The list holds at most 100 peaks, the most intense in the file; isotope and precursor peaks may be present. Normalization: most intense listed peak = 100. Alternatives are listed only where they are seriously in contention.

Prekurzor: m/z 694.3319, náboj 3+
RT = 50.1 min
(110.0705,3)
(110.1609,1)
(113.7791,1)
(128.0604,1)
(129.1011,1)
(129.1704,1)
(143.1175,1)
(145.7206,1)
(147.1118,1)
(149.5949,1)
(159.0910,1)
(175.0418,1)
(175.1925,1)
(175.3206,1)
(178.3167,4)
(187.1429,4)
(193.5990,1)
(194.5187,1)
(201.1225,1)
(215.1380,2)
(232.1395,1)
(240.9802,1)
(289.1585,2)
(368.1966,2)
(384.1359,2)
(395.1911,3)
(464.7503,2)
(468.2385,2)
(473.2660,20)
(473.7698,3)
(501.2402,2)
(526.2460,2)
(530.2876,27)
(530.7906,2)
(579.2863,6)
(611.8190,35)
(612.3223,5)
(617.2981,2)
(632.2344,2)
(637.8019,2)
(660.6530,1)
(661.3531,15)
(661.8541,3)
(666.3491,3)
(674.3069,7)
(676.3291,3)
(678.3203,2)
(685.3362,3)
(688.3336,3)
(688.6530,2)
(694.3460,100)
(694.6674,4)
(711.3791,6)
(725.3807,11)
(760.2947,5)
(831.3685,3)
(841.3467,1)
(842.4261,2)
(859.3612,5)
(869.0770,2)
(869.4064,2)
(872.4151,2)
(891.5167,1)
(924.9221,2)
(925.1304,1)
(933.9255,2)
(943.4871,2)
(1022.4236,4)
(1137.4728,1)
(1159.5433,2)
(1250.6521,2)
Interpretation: TLEHC(triox)QVYNPLRPYGSR 85%; another sequence or form 15%
Formula: C89H137N27O29S; Precursor mass error: -2.8 ppm; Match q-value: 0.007; Observed mass: 2079.974 Da
Labelled peaks:
| m/z | ion |
|---|---|
| 110.0705 | immonium H |
| 187.1429 | a(2) |
| 215.1380 | b(2) |
| 368.1966 | y(6) 2+ |
| 464.7503 | y(8)-NH3 2+ |
| 473.2660 | y(8) 2+ |
| 473.7698 | y(8) 2+ 13C |
| 530.2876 | y(9) 2+ |
| 530.7906 | y(9) 2+ 13C |
| 579.2863 | y(5) |
| 611.8190 | y(10) 2+ |
| 612.3223 | y(10) 2+ 13C |
| 632.2344 | b(5) |
| 660.6530 | y(16) 3+ |
| 661.3531 | y(11) 2+ |
| 661.8541 | y(11) 2+ 13C |
| 688.3336 | parent-H2O 3+ |
| 688.6530 | parent-NH3 3+ |
| 725.3807 | y(12) 2+ |
| 760.2947 | b(6) |
| 831.3685 | a(7) |
| 841.3467 | b(7)-H2O |
| 859.3612 | b(7) |
| 924.9221 | y(15)-H2O 2+ |
| 933.9255 | y(15) 2+ |
| 1022.4236 | b(8) |

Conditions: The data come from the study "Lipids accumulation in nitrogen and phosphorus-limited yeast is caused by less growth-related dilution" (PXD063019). Species in the dataset: Yarrowia lipolytica and Rhodotorula toruloides. Sample details: strain: IFO0880; material: cells; method: label-free data-dependent acquisition, Orbitrap Fusion Lumos. Cleaved with trypsin. Fragmentation was carried out by HCD.